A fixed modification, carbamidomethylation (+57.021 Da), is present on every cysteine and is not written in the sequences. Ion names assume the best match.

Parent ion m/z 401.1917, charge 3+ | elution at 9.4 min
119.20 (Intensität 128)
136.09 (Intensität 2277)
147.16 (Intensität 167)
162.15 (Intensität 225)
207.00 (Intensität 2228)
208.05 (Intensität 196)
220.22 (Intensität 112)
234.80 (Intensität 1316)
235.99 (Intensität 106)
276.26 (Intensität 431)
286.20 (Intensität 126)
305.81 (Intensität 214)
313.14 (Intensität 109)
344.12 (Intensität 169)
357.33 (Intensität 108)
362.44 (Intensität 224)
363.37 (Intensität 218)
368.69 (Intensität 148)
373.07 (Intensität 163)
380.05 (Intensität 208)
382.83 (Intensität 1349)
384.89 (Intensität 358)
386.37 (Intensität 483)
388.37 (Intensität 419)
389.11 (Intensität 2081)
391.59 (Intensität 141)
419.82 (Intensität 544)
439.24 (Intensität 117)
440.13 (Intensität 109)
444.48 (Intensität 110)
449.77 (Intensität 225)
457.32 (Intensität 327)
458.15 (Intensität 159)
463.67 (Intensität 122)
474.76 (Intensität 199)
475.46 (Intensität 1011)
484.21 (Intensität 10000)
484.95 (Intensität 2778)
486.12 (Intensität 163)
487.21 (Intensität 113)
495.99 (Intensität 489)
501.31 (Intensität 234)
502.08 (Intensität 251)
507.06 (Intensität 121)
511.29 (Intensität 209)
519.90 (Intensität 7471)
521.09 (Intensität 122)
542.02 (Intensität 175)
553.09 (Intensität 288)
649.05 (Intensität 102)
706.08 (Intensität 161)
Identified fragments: 495.99 y4, 553.09 y5, 419.82 y7++, 484.21 y8++, 234.80 b2, 502.08 b4-H2O, 207.00 a2, 475.46 y8-NH3++ or y8-H2O++, 519.90 b4 or y9++
Candidate: YAERQ[Deamidated]GGYTR
Estimated confidence: 85%
Formula: C51H76N16O18
Calculated mass: 1200.5524 Da
Error: +0.8 ppm
Intensity explained: 60%
Bond coverage: 4 of 9
From protein: Large ribosomal subunit protein bL17 (rplQ, A0A2T5IP66)
Location: 97-106
Residues whose order the peaks leave open: Y1-A2, R4-Q5, G7-R10

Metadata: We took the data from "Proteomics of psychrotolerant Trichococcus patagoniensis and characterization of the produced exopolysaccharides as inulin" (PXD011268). This sample is of Trichococcus patagoniensis origin. The enzyme used for digestion was trypsin. Which instrument and fragmentation? LTQ Orbitrap and CID. Low-resolution MS/MS; allow 0.5 m/z on fragment masses.